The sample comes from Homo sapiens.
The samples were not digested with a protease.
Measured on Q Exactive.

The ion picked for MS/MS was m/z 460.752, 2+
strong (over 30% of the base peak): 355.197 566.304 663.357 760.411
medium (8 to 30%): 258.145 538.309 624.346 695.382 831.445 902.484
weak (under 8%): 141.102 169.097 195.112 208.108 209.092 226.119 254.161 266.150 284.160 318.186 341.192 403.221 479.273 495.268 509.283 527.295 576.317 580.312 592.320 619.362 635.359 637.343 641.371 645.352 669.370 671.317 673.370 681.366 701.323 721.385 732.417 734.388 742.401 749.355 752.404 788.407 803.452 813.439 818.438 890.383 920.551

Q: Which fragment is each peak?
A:
258.145 → y3+ +PAA
355.197 → y4+ +P
580.312 → y7+ +PGA
341.192 → b3+ +SPR
495.268 → b5+ +PG
566.304 → b6+ +A
663.357 → b7+ +P
760.411 → b8+ +P
831.445 → b9+ +A
645.352 → b7-H2O+
742.401 → b8-H2O+
813.439 → b9-H2O+
538.309 → a6+
635.359 → a7+
732.417 → a8+
803.452 → a9+
141.102 → internal AP-CO
169.097 → internal AP
195.112 → internal PP
226.119 → internal PGA
254.161 → internal PR
266.150 → internal APP
479.273 → internal PRPGA

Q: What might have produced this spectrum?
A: SPRPGAPPAA [0.99]

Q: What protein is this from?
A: Kremen protein 2 (KREMEN2, Q8NCW0), residues 355 to 364.

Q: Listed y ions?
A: y3, y4 and y7.

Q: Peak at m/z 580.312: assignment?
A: The ion observed at m/z 580.312 is y7+. It represents the last 7 residues (PGAPPAA), charge 1+.

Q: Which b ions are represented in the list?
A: b3, b5, b6, b7, b8 and b9.